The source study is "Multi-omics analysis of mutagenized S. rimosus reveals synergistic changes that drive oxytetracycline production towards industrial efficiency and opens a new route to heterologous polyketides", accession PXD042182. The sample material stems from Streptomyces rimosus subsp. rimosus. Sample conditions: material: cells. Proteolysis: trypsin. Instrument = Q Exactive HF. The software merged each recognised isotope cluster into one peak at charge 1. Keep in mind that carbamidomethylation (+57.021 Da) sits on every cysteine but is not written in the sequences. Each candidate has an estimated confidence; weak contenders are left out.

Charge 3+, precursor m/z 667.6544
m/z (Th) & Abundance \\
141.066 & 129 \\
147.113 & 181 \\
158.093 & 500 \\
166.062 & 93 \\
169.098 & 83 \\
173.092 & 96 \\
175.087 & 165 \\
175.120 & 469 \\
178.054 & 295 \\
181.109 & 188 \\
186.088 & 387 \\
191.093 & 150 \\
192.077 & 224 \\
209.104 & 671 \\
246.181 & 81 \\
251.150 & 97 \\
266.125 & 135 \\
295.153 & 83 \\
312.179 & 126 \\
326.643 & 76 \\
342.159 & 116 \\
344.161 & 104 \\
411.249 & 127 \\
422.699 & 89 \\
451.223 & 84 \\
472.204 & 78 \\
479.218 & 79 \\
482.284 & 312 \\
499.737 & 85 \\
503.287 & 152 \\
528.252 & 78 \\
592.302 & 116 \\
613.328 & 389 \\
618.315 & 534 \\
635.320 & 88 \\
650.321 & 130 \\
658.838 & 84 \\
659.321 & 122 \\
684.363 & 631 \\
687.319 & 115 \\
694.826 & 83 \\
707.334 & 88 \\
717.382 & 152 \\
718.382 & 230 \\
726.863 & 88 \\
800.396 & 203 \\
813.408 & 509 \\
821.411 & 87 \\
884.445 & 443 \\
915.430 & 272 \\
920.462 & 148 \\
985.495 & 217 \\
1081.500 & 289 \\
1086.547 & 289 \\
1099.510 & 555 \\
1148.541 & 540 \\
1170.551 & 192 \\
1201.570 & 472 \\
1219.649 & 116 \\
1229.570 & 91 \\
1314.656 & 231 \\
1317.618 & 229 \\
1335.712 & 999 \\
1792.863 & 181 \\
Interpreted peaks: 175.120 -> y1 +R | 312.179 -> y2 +H | 411.249 -> y3 +V | 482.284 -> y4 +A | 613.328 -> y5 +M | 684.363 -> y6 +A | 813.408 -> y7 +E | 884.445 -> y8 +A | 985.495 -> y9 +T | 1086.547 -> y10 +T | 1201.570 -> y11 +D | 1314.656 -> y12 +L | 1792.863 -> y16 | 209.104 -> b2 +AH | 266.125 -> b3 +G | 687.319 -> b6 +FHH | 344.161 -> b6²⁺ | 800.396 -> b7 +L | 915.430 -> b8 +D | 1317.618 -> b12 | 694.826 -> b13²⁺ +A | 158.093 -> y1-NH3 | 295.153 -> y2-NH3 | 191.093 -> b2-H2O | 499.737 -> b9-H2O²⁺ | 1099.510 -> b10-H2O | 1170.551 -> b11-H2O | 181.109 -> a2 | 659.321 -> a6 | 173.092 -> int. TA | 251.150 -> int. HL | 342.159 -> int. HGF | 479.218 -> int. HGFH
Leading candidate: AHGFHHLDTTAEAMAVHR (very strong)
Modified residues: none
Calculated monoisotopic mass: 1999.9435 Da
Precursor mass error: -1.1 ppm
Backbone bonds with an ion: 14 of 17
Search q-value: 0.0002
Taxon: Streptomyces rimosus
Order not shown by the fragments: A1-H2, F4-H6